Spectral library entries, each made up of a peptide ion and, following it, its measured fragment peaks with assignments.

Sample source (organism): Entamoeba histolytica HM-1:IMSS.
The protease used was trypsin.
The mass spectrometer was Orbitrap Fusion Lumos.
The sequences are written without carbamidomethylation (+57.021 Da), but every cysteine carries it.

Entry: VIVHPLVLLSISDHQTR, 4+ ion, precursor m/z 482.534
166.061	34	?
173.128	48	?
183.149	31	?
185.165	81	a2
199.108	27	?
199.181	27	?
201.123	23	?
209.140	20	?
211.144	49	?
213.160	25	b2
220.108	22	?
237.135	58	?
238.119	65	?
244.213	22	?
256.129	46	?
310.212	39	internal PLV
341.218	42	?
350.221	25	internal IVH
351.202	100	?
369.213	80	?
372.174	29	y6++
390.200	30	?
419.266	20	?
423.297	21	internal PLVL
436.292	26	b8++
454.303	80	?
464.287	65	?
472.234	45	y8++
528.776	23	y9++
541.284	47	y4
659.422	32	b6
713.379	20	?
714.381	23	?
739.918	28	y13++
743.342	85	y6
758.493	25	b7
856.426	24	y7
943.458	78	y8
1056.540	27	y9
1169.625	23	y10
Est. probability: 0.99

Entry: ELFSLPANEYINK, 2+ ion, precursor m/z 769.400
173.129	9	internal SL-CO
183.113	10	internal SL-H2O
187.144	9	?
197.128	10	?
201.124	10	internal SL
207.113	8	internal FS-CO
211.108	8	?
215.139	45	a2
217.097	19	internal FS-H2O
225.123	8	b2-H2O
228.134	22	internal IN
235.108	10	internal FS
243.134	36	b2
244.093	8	internal NE
244.213	20	?
261.157	10	y2
283.141	9	internal PAN
312.155	11	?
330.186	7	?
365.218	15	?
407.156	7	internal NEY
412.183	14	internal PANE
441.215	18	?
459.225	17	b4-H2O
464.287	7	?
477.234	7	b4
537.303	10	y4
547.252	7	?
575.246	25	internal PANEY
688.329	14	internal PANEYI
864.522	8	?
931.450	7	y8-NH3
948.478	100	y8
965.566	7	?
1061.564	9	y9
1080.593	11	?
1148.594	13	y10
1181.639	14	?
1295.663	10	y11
1310.686	7	?
Est. probability: 0.99

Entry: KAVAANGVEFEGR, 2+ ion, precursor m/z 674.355
147.113	17	?
155.118	16	?
171.113	8	internal AV
175.119	17	y1
182.129	8	b2-H2O
183.113	13	b2-NH3
183.149	15	?
200.140	19	b2
232.141	27	y2
242.150	7	internal AVA
244.213	40	?
262.140	10	?
264.170	6	?
271.213	8	a3
281.198	17	b3-H2O
282.181	6	b3-NH3
299.208	23	b3
300.203	21	?
342.251	7	a4
370.245	19	b4
423.188	7	?
424.191	11	?
441.283	16	b5
508.253	18	y4
538.296	6	b6-NH3
637.292	21	y5
643.305	8	?
651.859	9	?
665.345	11	p-H2O++
736.363	10	y6
793.385	42	y7
890.402	11	y8-NH3
907.426	64	y8
940.401	15	?
961.438	6	y9-NH3
978.463	70	y9
1032.475	8	y10-NH3
1049.499	100	y10
1148.568	74	y11
1219.609	59	y12
Est. probability: 0.99

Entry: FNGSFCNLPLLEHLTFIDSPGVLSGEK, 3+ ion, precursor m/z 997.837
211.144	15	internal LP
217.097	35	?
234.124	15	a2
244.213	20	?
245.092	26	b2-NH3
262.119	60	b2
274.119	15	?
275.081	20	internal CN
319.140	33	b3
333.177	19	y3
361.150	26	?
371.135	28	?
380.193	14	internal LEH
388.163	46	b4-H2O
389.142	15	b4-NH3
420.209	55	y4
453.272	16	internal PLLE
533.293	45	y5
590.330	28	internal PLLEH
703.415	27	internal PLLEHL
786.436	77	y8
804.463	16	?
873.467	85	y9
988.494	54	y10
1017.547	14	y19-H2O++
1026.554	100	y19++
1083.095	21	y20++
1101.578	35	y11
1140.117	19	y21++
1179.643	21	?
1180.632	15	?
1220.134	26	y22++
1248.647	47	y12
1293.668	17	y23++
1349.694	85	y13
1365.696	15	y25++
1462.779	31	y14
1599.839	30	y15
1728.878	18	y16
2052.109	22	y19
Est. probability: 0.99

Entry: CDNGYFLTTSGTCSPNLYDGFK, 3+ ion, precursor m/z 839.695
175.119	7	?
185.092	10	?
212.103	8	?
244.213	18	?
276.065	11	b2
284.161	13	?
300.203	8	?
351.203	13	y3
373.281	17	?
397.245	18	?
444.319	17	?
447.130	9	b4
450.272	7	?
466.231	13	y4
468.282	86	?
553.371	18	?
557.403	17	?
563.355	9	?
581.366	100	?
582.199	8	a5
610.193	9	b5
629.292	18	y5
666.452	9	?
694.449	35	?
740.234	9	b6-NH3
742.377	9	y6
757.261	14	b6
822.538	8	?
856.422	8	y7
953.474	48	y8
985.031	7	?
1017.534	10	?
1040.504	28	y9
1084.020	7	?
1156.622	7	?
1189.064	7	?
1197.572	24	?
1200.536	14	y10
1359.611	10	?
1445.642	7	y13
Est. probability: 0.99